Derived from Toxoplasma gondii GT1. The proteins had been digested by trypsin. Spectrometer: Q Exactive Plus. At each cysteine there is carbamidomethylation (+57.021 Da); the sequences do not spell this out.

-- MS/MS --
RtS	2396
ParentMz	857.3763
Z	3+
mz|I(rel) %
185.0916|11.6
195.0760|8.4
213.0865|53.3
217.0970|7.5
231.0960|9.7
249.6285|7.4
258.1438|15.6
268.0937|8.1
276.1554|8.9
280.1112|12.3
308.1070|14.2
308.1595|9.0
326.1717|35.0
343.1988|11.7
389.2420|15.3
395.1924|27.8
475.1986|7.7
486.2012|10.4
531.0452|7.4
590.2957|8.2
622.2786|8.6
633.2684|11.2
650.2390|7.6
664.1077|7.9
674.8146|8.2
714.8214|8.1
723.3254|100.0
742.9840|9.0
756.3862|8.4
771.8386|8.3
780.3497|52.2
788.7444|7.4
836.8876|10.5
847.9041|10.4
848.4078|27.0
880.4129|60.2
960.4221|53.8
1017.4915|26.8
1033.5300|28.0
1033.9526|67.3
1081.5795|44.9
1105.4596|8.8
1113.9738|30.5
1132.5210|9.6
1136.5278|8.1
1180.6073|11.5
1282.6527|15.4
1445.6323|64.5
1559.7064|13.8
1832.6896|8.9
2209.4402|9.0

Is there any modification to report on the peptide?
Modifications to report: none.

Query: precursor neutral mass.
Subtract 1.00728 from the m/z and multiply the result by 3: 2569.107 Da.

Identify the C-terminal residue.
Lysine [K].

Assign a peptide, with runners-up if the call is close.
ETLCFCSLNPSEDQNRDDLEK (confidence 99%)

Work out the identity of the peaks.
- y2 +EK, 276.1554
- y3 +L, 389.2420
- y8, 1017.4915
- y9 +D, 1132.5210
- y11^2 +SE, 674.8146
- y12 +P, 1445.6323
- y12^2, 723.3254
- y13 +N, 1559.7064
- y13^2, 780.3497
- y14^2 +L, 836.8876
- y15^2 +S, 880.4129
- y16^2 +C, 960.4221
- y17^2 +F, 1033.9526
- y18^2 +C, 1113.9738
- y18^3, 742.9840
- b2 +ET, 231.0960
- y2-H2O, 258.1438
- y10-H2O^2, 622.2786
- y12-NH3^2, 714.8214
- y13-NH3^2, 771.8386
- y18-NH3^2, 1105.4596
- b2-H2O, 213.0865
- b3-H2O, 326.1717
- b4-H2O, 486.2012
- b5-H2O, 633.2684
- internal PS, 185.0916
- internal CF-CO, 280.1112
- internal CF, 308.1070
- internal CSLN, 475.1986